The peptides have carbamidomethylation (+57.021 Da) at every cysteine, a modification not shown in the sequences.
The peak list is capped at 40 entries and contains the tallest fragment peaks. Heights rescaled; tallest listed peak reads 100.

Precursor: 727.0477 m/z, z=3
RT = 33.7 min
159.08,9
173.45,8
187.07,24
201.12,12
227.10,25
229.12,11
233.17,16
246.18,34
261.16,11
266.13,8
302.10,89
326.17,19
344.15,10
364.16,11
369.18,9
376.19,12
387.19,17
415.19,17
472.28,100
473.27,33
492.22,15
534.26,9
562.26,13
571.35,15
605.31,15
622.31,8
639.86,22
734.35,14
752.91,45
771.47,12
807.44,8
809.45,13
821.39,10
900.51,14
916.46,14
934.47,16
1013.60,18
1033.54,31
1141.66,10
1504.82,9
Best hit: ADDLFIPEHQLESIVPEVK [uncertain, 50%]; or ADDLFLPEHQLESIVPEVK [uncertain, 50%]
Mass alone cannot separate the I and L versions.
Measured neutral mass: 2178.121 Da
Fragment matches for the leading candidate: y2 (246.18), y4 (472.28), y5 (571.35), y7 (771.47), y8 (900.51), y9 (1013.60), y10 (1141.66), y11^2 (639.86), y13 (1504.82), y13^2 (752.91), y14^2 (809.45), b2 (187.07), b3 (302.10), b4 (415.19), b5 (562.26), a2 (159.08), a4 (387.19), a5 (534.26), internal-SI (201.12), internal-PE (227.10), internal-DL (229.12), internal-LF-CO (233.17), internal-LF (261.16), internal-HQ (266.13), internal-VPE (326.17), internal-DDL (344.15), internal-PEH (364.16), internal-DLF (376.19), internal-PEHQ (492.22), internal-PEHQL (605.31), internal-PEHQLE (734.35)

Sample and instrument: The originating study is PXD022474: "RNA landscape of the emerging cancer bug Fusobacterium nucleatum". The sample under study is from Fusobacterium nucleatum subsp. nucleatum ATCC 23726. Experimental condition: strain: ATCC 23726. Protease used: trypsin. Instrument: Orbitrap Fusion; fragmentation: HCD.